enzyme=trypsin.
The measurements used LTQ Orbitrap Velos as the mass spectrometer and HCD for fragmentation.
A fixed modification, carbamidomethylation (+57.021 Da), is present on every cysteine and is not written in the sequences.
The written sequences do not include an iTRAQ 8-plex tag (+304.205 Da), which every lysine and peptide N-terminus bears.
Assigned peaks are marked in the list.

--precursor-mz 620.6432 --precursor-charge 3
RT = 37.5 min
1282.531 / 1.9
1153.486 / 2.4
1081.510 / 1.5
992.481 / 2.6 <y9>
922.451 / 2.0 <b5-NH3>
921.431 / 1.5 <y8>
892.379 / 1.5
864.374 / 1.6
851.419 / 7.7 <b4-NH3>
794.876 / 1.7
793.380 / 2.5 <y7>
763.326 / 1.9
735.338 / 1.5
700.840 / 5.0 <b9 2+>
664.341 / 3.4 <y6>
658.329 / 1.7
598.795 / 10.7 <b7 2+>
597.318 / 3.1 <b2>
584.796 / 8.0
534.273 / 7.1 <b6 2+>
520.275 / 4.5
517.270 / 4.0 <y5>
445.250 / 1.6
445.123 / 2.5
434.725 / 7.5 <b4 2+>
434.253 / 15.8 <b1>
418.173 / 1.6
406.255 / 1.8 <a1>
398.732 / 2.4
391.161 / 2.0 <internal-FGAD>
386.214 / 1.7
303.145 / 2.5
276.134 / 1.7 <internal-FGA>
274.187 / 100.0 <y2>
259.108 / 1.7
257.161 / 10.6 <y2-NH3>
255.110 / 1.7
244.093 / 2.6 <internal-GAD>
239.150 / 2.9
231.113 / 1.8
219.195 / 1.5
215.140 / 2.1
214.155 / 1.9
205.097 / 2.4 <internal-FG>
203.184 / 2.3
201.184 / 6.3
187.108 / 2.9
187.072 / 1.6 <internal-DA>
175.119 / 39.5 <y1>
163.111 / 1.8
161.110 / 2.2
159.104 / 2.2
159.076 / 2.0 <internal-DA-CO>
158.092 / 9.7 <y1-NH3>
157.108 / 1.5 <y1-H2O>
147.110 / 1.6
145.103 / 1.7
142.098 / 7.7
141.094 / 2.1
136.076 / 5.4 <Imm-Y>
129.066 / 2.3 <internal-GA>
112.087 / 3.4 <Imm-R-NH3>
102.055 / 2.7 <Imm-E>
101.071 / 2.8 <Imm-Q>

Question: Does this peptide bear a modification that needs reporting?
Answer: No, there is none to report.

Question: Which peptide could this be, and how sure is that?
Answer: EYRDAQEFGADVR 99%